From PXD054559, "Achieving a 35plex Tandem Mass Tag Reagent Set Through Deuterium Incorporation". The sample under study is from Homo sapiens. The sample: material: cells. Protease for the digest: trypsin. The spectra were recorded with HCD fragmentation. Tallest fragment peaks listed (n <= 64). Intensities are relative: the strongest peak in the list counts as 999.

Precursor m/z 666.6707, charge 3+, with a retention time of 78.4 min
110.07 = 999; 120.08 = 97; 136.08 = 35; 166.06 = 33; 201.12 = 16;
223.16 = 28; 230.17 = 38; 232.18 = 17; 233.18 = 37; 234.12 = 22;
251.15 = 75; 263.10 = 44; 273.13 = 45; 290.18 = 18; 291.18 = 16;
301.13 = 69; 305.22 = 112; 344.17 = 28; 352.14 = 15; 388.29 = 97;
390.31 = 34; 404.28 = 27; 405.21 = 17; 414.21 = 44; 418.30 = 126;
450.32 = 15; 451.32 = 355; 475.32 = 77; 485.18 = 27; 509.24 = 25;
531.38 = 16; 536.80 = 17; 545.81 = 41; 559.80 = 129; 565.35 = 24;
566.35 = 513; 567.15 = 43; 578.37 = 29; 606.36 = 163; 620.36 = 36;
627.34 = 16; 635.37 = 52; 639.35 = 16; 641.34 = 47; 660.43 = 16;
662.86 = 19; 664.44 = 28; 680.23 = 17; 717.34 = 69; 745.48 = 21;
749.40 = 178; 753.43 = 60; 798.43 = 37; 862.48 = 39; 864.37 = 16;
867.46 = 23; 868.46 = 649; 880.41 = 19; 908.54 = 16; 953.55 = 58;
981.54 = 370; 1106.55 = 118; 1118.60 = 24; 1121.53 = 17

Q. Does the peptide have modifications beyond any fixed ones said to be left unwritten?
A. Yes - a TMTpro tag on the N-terminus, trioxidation on C9 and a TMTpro tag on K11.

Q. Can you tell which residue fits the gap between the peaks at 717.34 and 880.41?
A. Observed 163.07, residue mass 163.06, matched to tyrosine (Y).

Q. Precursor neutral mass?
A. M = (m/z − 1.00728) × 3 = 1996.990 Da.

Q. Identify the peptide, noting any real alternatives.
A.
  (tmtpro)-LGMFDLHYC(triox)DK(tmtpro), 90%

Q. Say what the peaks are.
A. y1 (451.32) | y2 (566.35) | y3 (717.34) | y4 (880.41) | y5++ (509.24) | b1 (418.30) | b2 (475.32) | b3 (606.36) | b4 (753.43) | b5 (868.46) | b6 (981.54) | b7 (1118.60) | b7++ (559.80) | b8++ (641.34) | a1 (390.31) | a3 (578.37) | a6 (953.55) | internal LH-CO (223.16) | internal LH (251.15) | internal FD (263.10) | internal HY-CO (273.13) | internal HY (301.13) | internal LHY (414.21) | internal HYC(triox)D (567.15) | imm H (110.07) | imm F (120.08) | imm Y (136.08) | intact tag (305.22)

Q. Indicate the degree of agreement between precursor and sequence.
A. Taking 666.6701 as the calculated m/z, the error equals +1.0 ppm.